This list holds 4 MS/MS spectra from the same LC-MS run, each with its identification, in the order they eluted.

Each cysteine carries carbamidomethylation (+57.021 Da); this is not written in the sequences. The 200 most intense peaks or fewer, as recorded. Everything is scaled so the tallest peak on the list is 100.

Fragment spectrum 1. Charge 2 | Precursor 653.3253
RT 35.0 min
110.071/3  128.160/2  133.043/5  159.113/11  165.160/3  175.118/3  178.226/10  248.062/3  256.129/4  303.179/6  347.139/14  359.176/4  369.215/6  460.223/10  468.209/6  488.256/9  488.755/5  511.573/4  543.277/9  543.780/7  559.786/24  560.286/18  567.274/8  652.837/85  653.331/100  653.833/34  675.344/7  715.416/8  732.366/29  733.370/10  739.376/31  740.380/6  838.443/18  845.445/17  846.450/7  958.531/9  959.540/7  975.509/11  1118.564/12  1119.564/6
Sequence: AMQHVSYLNSR 90%
Modifications: none
Monoisotopic mass: 1304.6296 Da
Bonds covered: 4 of 10
Peak identities: 739.376 y6 | 838.443 y7 | 975.509 y8 | 488.256 y8²⁺ | 543.277 y9-H2O²⁺ | 567.274 b5 | 543.780 y9-H2O²⁺ isotope | 740.380 y6 isotope | 468.209 b4 | 488.755 y8²⁺ isotope | 175.118 y1 | 110.071 imm H

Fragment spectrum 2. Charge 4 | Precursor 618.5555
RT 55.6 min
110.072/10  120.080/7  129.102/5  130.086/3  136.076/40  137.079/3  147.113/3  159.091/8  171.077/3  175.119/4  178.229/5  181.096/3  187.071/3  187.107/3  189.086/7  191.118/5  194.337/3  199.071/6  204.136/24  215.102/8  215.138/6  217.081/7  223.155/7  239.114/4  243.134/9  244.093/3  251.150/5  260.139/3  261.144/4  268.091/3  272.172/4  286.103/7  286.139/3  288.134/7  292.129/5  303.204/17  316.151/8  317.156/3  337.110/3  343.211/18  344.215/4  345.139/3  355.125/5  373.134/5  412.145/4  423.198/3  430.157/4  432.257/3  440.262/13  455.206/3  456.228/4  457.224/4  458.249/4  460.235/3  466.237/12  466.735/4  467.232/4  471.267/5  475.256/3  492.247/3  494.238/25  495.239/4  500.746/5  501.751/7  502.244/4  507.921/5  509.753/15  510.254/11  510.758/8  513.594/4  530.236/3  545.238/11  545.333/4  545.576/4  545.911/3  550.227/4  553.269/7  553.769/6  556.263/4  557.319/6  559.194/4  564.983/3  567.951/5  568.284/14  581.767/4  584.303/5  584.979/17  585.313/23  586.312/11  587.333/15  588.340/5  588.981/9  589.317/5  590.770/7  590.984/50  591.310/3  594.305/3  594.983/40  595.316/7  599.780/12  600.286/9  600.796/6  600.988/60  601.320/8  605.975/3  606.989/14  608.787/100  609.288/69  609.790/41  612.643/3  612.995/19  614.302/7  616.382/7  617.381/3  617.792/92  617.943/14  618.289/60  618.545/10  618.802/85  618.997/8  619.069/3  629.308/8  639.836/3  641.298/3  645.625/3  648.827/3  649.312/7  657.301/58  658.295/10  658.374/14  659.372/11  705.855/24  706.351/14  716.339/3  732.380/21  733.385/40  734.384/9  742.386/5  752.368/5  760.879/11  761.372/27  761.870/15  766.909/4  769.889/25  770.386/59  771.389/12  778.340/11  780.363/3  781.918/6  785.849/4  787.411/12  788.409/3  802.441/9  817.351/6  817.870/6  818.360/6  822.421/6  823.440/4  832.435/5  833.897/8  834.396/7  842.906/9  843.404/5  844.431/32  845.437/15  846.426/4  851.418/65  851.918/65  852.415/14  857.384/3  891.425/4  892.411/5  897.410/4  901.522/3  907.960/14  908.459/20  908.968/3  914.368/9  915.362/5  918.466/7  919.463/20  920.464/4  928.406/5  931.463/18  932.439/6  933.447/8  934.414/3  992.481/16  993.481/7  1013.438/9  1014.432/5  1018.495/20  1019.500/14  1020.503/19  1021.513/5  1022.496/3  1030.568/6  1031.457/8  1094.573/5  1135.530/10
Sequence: HIDGAYLYQNEHEVGEAIREK 99%
Modifications: none
Monoisotopic mass: 2470.1877 Da
Bonds covered: 16 of 20
Peak identities: 851.918 y14²⁺ isotope | 851.418 y14²⁺ | 770.386 b7 | 657.301 b6 | 136.076 imm Y | 761.372 y13-NH3²⁺ | 769.889 y13²⁺ | 494.238 b5 | 705.855 y12²⁺ | 908.459 y15²⁺ isotope | 761.870 y13-NH3²⁺ isotope | 907.960 y15²⁺ | 706.351 y12²⁺ isotope | 852.415 y14²⁺ 2nd isotope | 771.389 b7 isotope | 760.879 y13-H2O²⁺ | 110.072 imm H | 802.441 y7 | 842.906 y14-NH3²⁺ | 933.447 b8 | 629.308 a6 | 616.382 y5 | 614.302 precursor-NH3⁴⁺ | 223.155 a2 | 1030.568 y9 | 742.386 a7 | 567.951 y14³⁺ | 928.406 b16²⁺ | 129.102 y1-H2O | 584.303 y10²⁺ | 251.150 b2 | 752.368 b7-H2O | 843.404 y14-NH3²⁺ isotope | 292.129 internal-GAY | 545.333 y4 | 495.239 b5 isotope | 785.849 b13²⁺ | 513.594 y13³⁺ | 908.968 y15²⁺ 2nd isotope | 286.139 internal-IDG | 901.522 y8 | 147.113 y1 | 432.257 y3 | 648.827 y11²⁺ | 244.093 internal-DGA | 137.079 imm Y isotope | 617.381 y5 isotope | 130.086 y1-NH3 | 639.836 y11-H2O²⁺ | 423.198 b4

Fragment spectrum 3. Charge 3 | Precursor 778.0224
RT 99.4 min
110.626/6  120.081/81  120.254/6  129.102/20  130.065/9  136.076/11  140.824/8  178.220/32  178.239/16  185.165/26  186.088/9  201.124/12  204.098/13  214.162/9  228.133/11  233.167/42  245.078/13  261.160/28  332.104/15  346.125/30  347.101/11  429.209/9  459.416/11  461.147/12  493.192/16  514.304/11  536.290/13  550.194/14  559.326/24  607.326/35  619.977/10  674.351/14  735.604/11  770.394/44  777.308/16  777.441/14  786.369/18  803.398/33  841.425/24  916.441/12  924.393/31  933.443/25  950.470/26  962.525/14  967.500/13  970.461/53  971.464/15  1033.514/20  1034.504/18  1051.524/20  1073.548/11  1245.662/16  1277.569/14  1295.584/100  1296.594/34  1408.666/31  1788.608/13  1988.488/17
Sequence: FLANLDEFTEDIFLNGCENA 99%
Modifications: only the fixed ones
Monoisotopic mass: 2331.0365 Da
Bonds covered: 10 of 19
Peak identities: 1295.584 b11 | 120.081 imm F | 233.167 a2 | 1296.594 b11 isotope | 803.398 b7 | 924.393 y8 | 1408.666 b12 | 346.125 internal-TED | 261.160 b2 | 950.470 b8 | 933.443 b8-NH3 | 559.326 b5 | 1033.514 b9-H2O | 1051.524 b9 | 786.369 b7-NH3 | 493.192 internal-DEFT | 332.104 internal-NGC | 550.194 y5 | 674.351 b6 | 1277.569 b11-H2O | 204.098 y2 | 245.078 internal-DE | 461.147 internal-NGCE | 347.101 internal-GCE | 228.133 internal-NL | 186.088 y2-H2O | 429.209 b4-NH3

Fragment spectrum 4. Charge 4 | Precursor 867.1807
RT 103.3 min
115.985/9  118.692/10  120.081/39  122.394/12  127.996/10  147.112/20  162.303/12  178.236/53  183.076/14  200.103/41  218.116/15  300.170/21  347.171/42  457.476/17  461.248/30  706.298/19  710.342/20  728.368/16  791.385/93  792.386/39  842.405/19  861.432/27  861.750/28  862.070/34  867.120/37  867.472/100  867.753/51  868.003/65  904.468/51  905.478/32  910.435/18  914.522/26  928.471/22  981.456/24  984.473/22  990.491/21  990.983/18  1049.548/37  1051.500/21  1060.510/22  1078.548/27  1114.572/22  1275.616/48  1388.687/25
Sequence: IWDVNVNSVVNTFTMGSNVLDQQLGCLWQK 90%
Modifications: only the fixed ones
Monoisotopic mass: 3464.6857 Da
Bonds covered: 7 of 29
Peak identities: 791.385 y6 | 904.468 y7 | 1275.616 y10 | 792.386 y28⁴⁺ | 120.081 imm F | 905.478 y7 isotope | 461.248 y3 | 1388.687 y11 | 300.170 b2 | 147.112 y1 | 710.342 b6-NH3 | 910.435 b8-H2O

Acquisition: Peptides were generated by digestion with trypsin. Instrument used: Orbitrap Fusion Lumos. Fragmentation used: HCD.